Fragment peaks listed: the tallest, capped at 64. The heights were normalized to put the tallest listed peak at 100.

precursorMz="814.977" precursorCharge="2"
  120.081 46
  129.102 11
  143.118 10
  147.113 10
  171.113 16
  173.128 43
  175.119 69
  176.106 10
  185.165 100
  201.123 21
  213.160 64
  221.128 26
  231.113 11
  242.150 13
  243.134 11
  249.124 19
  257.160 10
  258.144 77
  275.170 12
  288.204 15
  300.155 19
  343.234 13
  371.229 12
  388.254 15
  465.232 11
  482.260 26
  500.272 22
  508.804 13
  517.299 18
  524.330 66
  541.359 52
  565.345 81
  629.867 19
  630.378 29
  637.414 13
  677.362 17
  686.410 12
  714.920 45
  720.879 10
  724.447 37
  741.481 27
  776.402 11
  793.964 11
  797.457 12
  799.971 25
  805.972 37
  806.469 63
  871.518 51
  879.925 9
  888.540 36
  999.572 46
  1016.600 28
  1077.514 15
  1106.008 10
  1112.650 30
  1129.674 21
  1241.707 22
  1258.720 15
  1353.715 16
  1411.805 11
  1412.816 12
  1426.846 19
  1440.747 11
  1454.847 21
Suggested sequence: SIGLELQFSIPRLR
Match confidence: 0.99
Chemical formula: C74H125N21O20 | Bond coverage: 10 of 13 | Protein: CUB domain-containing protein 1 (CDCP1, Q9H5V8) | Location: 134-147
Peak annotations:
| m/z | ion |
|---|---|
| 120.081 | imm(F) |
| 143.118 | int(IG-CO) |
| 171.113 | int(IG) |
| 173.128 | a2+ |
| 175.119 | y1+ |
| 201.123 | b2+ |
| 242.150 | int(LQ) |
| 243.134 | int(LE) |
| 258.144 | b3+ |
| 288.204 | y2+ |
| 300.155 | int(GLE) |
| 343.234 | a4+ |
| 371.229 | b4+ |
| 482.260 | b5-H2O+ |
| 500.272 | b5+ |
| 508.804 | y8++ |
| 524.330 | y4-NH3+ |
| 541.359 | y4+ |
| 565.345 | y9++ |
| 629.867 | y10++ |
| 637.414 | y5-NH3+ |
| 686.410 | y11++ |
| 714.920 | y12++ |
| 724.447 | y6-NH3+ |
| 741.481 | y6+ |
| 805.972 | parent-H2O++ |
| 806.469 | parent-NH3++ |
| 871.518 | y7-NH3+ |
| 888.540 | y7+ |
| 999.572 | y8-NH3+ |
| 1016.600 | y8+ |
| 1112.650 | y9-NH3+ |
| 1129.674 | y9+ |
| 1241.707 | y10-NH3+ |
| 1258.720 | y10+ |
| 1411.805 | y12-NH3+ |
| 1412.816 | y12-NH3+ 13C |
| 1426.846 | a13+ |
| 1454.847 | b13+ |

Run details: The specimen is from Homo sapiens. Digestion of the proteins employed trypsin. Fragmentation: HCD.